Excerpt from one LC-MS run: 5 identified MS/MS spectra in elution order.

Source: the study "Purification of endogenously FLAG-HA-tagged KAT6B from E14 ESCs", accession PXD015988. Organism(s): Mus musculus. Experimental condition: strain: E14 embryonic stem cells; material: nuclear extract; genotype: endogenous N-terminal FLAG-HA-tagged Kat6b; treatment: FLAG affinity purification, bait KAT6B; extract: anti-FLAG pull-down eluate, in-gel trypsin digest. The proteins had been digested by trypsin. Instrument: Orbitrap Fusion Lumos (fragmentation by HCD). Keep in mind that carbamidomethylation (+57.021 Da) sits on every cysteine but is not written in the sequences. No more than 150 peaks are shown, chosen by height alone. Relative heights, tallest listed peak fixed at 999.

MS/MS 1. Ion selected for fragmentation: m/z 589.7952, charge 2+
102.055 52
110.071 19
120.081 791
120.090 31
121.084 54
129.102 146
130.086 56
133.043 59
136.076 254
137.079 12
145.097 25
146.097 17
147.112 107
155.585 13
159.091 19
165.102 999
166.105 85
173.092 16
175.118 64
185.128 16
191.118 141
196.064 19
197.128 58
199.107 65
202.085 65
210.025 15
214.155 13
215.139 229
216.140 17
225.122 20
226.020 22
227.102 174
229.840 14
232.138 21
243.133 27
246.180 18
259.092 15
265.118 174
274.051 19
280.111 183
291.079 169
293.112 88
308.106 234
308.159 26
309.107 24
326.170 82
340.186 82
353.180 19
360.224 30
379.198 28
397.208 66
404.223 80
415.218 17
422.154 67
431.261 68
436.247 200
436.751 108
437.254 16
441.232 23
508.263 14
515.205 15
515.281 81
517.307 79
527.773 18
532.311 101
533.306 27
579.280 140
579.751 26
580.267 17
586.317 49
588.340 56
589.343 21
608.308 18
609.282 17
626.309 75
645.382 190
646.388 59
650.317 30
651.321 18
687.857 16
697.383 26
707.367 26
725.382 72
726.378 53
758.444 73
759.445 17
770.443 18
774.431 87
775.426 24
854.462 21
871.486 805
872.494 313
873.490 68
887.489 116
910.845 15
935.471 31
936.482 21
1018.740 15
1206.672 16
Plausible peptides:
  FCPELTANVK, 99%
Mods: only the fixed ones | Chemical formula: C52H83N13O16S | Precursor error: -3.6 ppm
Fragment assignments:
102.055 → Imm-E
120.081 → Imm-F
121.084 → Imm-F isotope
129.102 → y1-H2O+
130.086 → y1-NH3+
133.043 → Imm-C(cam)
147.112 → y1+
246.180 → y2+
280.111 → a2+
308.106 → b2+
309.107 → b2+ isotope
340.186 → int PEL
360.224 → y3+
415.218 → int ELTA
431.261 → y4+
436.247 → y8++
436.751 → y8++ isotope
437.254 → y8++ 2nd isotope
441.232 → int PELT
515.281 → y5-NH3+
532.311 → y5+
626.309 → int PELTAN
774.431 → y7+
854.462 → y8-NH3+
871.486 → y8+
872.494 → y8+ isotope
873.490 → y8+ 2nd isotope

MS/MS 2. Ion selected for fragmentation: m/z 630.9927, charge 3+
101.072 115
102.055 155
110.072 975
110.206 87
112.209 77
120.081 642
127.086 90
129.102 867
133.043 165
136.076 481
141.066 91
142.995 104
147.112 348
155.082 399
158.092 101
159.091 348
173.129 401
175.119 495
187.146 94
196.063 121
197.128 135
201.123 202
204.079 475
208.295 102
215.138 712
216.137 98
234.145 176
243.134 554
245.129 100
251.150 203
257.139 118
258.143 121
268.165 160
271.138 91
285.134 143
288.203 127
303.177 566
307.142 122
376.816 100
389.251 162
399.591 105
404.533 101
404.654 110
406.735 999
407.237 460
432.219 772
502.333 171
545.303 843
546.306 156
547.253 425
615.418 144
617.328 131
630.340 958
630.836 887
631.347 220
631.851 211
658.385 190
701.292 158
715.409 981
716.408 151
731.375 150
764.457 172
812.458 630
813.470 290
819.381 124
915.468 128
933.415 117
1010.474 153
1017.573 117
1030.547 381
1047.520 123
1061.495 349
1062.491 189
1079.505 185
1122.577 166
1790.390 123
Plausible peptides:
  ELGQHLAADSGPGLIEQR, 90%
Mods: none | Chemical formula: C80H131N25O28 | Precursor error: -1.7 ppm
Fragment assignments:
101.072 → Imm-Q
102.055 → a1+
110.072 → Imm-H
127.086 → int GP-CO
155.082 → int GP
158.092 → y1-NH3+
175.119 → y1+
215.138 → a2+
243.134 → b2+
251.150 → int HL
268.165 → int PGL
303.177 → y2+
406.735 → y7++
407.237 → y7++ isotope
432.219 → y3+
545.303 → y4+
546.306 → y4+ isotope
658.385 → y5+
715.409 → y6+
716.408 → y6+ isotope
731.375 → b7-H2O+
812.458 → y7+
1061.495 → b11-H2O+
1062.491 → b11-H2O+ isotope
1079.505 → b11+

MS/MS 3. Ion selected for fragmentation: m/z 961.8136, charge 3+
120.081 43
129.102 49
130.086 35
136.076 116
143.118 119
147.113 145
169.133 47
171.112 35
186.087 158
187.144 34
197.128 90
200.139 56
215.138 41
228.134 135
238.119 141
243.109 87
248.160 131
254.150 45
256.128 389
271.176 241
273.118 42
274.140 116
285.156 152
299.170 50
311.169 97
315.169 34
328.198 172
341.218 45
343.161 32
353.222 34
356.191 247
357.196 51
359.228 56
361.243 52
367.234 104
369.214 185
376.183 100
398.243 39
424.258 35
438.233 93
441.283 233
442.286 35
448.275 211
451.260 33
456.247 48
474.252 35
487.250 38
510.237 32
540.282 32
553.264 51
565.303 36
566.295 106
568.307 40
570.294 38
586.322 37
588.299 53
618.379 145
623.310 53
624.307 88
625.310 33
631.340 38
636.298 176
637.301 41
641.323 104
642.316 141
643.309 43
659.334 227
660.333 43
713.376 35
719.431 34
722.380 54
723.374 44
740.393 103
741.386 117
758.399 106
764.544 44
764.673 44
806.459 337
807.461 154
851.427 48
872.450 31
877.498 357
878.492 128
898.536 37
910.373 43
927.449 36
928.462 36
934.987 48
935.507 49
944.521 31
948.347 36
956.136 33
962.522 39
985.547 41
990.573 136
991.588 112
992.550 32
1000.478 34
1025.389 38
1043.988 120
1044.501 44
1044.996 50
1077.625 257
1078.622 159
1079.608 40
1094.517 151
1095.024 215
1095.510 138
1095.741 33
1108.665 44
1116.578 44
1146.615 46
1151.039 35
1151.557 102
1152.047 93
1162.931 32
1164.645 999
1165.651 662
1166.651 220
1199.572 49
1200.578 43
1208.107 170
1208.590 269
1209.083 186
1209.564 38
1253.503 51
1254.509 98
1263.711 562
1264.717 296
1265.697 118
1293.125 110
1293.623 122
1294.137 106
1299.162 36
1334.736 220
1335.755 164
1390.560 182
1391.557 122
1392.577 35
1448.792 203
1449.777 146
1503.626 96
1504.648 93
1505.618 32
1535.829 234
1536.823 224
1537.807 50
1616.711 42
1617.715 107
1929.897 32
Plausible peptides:
  AGGLGINLTSANVVILHDIDCNPYNDK, 99%
Mods: only the fixed ones | Chemical formula: C124H199N35O42S | Precursor error: -1.5 ppm
Fragment assignments:
129.102 → y1-H2O+
130.086 → y1-NH3+
136.076 → Imm-Y
147.113 → y1+
186.087 → b3+
271.176 → a4+
299.170 → b4+
328.198 → a5+
356.191 → b5+
357.196 → b5+ isotope
376.183 → y3+
451.260 → b6-H2O+
565.303 → b7-H2O+
566.295 → b7-NH3+
636.298 → y5+
637.301 → y5+ isotope
910.373 → y7+
956.136 → precursor-NH3+++
1000.478 → y17++
1025.389 → y8+
1043.988 → y18++
1094.517 → y19++
1095.024 → y19++ isotope
1151.039 → y20++
1199.572 → y21-NH3++
1208.107 → y21++
1253.503 → y10+
1293.125 → y23++
1293.623 → y23++ isotope
1390.560 → y11+
1391.557 → y11+ isotope
1503.626 → y12+
1616.711 → y13+
Likely interfering peptide: ATTLSNAVSSLASTGLSLTK, charge 2, m/z 961.53; its peaks: y2+ 248.160, b3+ 274.140, y3+ 361.243, y4+ 448.275, b5+ 474.252, b6+ 588.299, y6+ 618.379, b7+ 659.334, y7+ 719.431, b8+ 758.399, y8+ 806.459, y9+ 877.498, y10+ 990.573, b12+ 1116.578, y12+ 1164.645, y13+ 1263.711, y15+ 1448.792, y16+ 1535.829

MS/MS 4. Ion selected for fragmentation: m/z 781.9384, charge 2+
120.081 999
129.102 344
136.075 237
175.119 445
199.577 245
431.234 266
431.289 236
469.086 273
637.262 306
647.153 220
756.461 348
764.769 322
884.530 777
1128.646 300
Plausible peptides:
  FSTVMLQLLVAQGR, 90%
Mods: none | Chemical formula: C70H119N19O19S | Precursor error: -1.8 ppm
Fragment assignments:
120.081 → Imm-F
175.119 → y1+
431.234 → y4+
756.461 → y7+
884.530 → y8+
1128.646 → y10+

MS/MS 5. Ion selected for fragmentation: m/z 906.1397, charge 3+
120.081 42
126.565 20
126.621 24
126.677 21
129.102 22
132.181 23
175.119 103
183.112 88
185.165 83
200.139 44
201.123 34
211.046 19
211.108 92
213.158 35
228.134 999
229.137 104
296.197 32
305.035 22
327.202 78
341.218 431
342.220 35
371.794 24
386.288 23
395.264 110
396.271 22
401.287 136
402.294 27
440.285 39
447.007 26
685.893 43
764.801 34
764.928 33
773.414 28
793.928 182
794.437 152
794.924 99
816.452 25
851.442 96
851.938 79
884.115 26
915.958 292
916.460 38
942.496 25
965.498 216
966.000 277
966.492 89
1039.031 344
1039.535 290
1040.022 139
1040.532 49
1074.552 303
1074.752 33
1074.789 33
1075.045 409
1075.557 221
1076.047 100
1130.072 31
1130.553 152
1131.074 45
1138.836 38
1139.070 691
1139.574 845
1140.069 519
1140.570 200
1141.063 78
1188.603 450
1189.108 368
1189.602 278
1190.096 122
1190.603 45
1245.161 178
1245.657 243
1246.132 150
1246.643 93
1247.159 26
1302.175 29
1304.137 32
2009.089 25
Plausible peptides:
  LNLVEAFVEDSELRQSLQEDLLR, 99%
Mods: none | Chemical formula: C118H194N32O41 | Precursor error: -3.9 ppm
Fragment assignments:
120.081 → Imm-F
175.119 → y1+
183.112 → int SL-H2O
185.165 → int LV-CO
200.139 → a2+
201.123 → int SL
211.108 → b2-NH3+
213.158 → int LV
228.134 → b2+
229.137 → b2+ isotope
327.202 → int NLV
341.218 → b3+
342.220 → b3+ isotope
401.287 → y3+
402.294 → y3+ isotope
440.285 → b4+
685.893 → y11++
773.414 → y6+
793.928 → y13++
851.442 → y14++
851.938 → y14++ isotope
915.958 → b16++
916.460 → b16++ isotope
965.498 → y16++
966.000 → y16++ isotope
1039.031 → y17++
1039.535 → y17++ isotope
1074.552 → y18++
1075.045 → y18++ isotope
1130.072 → y19-H2O++
1139.070 → y19++
1139.574 → y19++ isotope
1140.069 → y19++ 2nd isotope
1140.570 → y19++ 3rd isotope
1188.603 → y20++
1189.108 → y20++ isotope
1189.602 → y20++ 2nd isotope
1190.096 → y20++ 3rd isotope
1302.175 → y22++